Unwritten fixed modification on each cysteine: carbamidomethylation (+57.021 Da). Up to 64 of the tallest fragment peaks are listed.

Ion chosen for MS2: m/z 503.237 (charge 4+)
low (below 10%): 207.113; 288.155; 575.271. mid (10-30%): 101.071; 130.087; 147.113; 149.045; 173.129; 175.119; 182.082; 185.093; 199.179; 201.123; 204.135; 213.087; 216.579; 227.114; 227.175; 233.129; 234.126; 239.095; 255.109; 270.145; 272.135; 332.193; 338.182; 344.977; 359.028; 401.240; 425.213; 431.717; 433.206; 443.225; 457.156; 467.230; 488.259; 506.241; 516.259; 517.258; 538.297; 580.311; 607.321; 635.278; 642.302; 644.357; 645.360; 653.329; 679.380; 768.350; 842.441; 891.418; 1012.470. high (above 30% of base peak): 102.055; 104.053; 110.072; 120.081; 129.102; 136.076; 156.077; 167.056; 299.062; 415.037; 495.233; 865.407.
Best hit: MPDEDSKIDHYVLEYR
Est. probability: 0.90
Matched intensity: 25%
Backbone bonds with an ion: 7 of 15
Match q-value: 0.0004
Protein: Fibronectin type III and SPRY domain-containing protein 1 (FSD1, Q9BTV5)
Location: 188-203
Organism: Homo sapiens
Observed mass: 2008.919 Da
Order taken from the database: M1-P2, D3-H10
Peak identities: 110.07 [immonium H] | 136.08 [immonium Y] | 104.05 [immonium M] | 102.06 [immonium E] | 580.31 [y4] | 338.18 [y2] | 175.12 [y1] | 679.38 [y5] | 842.44 [y6] | 467.23 [y3] | 891.42 [y14++] | 457.16 [internal-PDED]
Likely co-fragmented peptide: ISSLLEEQFQQGK (3+), giving 147.11 [y1] | 201.12 [b2] | 204.14 [y2] | 288.16 [b3] | 332.19 [y3] | 401.24 [b4] | 607.32 [y5]

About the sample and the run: Biological source: Homo sapiens. Sample conditions: material: brain tissue; clinical group: control. Enzyme used for proteolysis: trypsin. Data were collected with HCD fragmentation on Q Exactive HF.